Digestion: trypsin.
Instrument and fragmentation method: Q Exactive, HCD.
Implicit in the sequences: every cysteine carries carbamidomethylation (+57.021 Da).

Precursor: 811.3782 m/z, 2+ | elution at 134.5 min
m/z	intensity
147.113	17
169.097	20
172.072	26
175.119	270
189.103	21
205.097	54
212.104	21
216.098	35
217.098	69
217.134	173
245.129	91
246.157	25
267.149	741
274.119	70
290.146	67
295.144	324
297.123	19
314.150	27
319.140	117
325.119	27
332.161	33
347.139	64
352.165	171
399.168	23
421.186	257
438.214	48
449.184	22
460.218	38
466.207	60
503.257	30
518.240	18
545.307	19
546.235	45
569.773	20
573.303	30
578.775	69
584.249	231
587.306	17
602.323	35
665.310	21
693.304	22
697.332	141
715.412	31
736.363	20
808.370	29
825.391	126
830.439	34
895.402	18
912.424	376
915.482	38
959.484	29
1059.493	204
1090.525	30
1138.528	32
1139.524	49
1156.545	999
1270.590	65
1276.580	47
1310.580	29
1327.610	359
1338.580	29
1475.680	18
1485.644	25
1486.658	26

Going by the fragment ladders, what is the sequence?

From precursor m/z 811.3782 and charge 2+, the neutral mass comes to 1620.742 Da.

y-ion ladder, read starting at the C-terminus, from H2O plus a proton (19.018):
y1 175.119: +156.101 = R
y2 290.146: +115.027 = D
y3 421.186: +131.040 = M
y4 584.249: +163.063 = Y
y5 697.332: +113.083 = L/I
y6 825.391: +128.059 = Q
y7 912.424: +87.033 = S
y8 1059.493: +147.069 = F
y9 1156.545: +97.052 = P
y10 1270.590: +114.045 = N
y11 1327.610: +57.020 = G
Between the last y ion and the whole peptide (MH+): 294.14 = possibly F + F

The b ladder begins at 1.007 (a proton) and is read from the N-terminus:
b2 295.144: +294.137 = possibly F + F
b3 352.165: +57.021 = G
b4 466.207: +114.042 = N

Together the steps give (294.137 Da)GNPFSQLYMDR, with each open stretch written as its mass. Read L as L or I.

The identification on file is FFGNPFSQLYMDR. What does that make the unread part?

FF accounts for the 294.137 gap (calc. 294.137).
Whole peptide: calculated 1620.739 Da, measured 1620.742.

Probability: 99%
Peaks accounted for:
- y_1+, 175.119
- y_2+, 290.146
- y_3+, 421.186
- y_4+, 584.249
- y_5+, 697.332
- y_6+, 825.391
- y_7+, 912.424
- y_8+, 1059.493
- y_9+, 1156.545
- y_9++, 578.775
- y_10+, 1270.590
- y_11+, 1327.610
- b_2+, 295.144
- b_3+, 352.165
- b_4+, 466.207
- y_6-NH3+, 808.370
- y_7-NH3+, 895.402
- y_9-H2O+, 1138.528
- y_9-NH3+, 1139.524
- y_9-H2O++, 569.773
- y_11-NH3+, 1310.580
- b_4-NH3+, 449.184
- b_5-NH3+, 546.235
- b_6-NH3+, 693.304
- a_2+, 267.149
- a_4+, 438.214
- int GN, 172.072
- int FG, 205.097
- int NP, 212.104
- int SQ, 216.098
- int PF-CO, 217.134
- int PF, 245.129
- int PFS-H2O, 314.150
- int FGN, 319.140
- int PFS, 332.161
- int PFSQ, 460.218
- int PFSQL, 573.303
- int PFSQLY, 736.363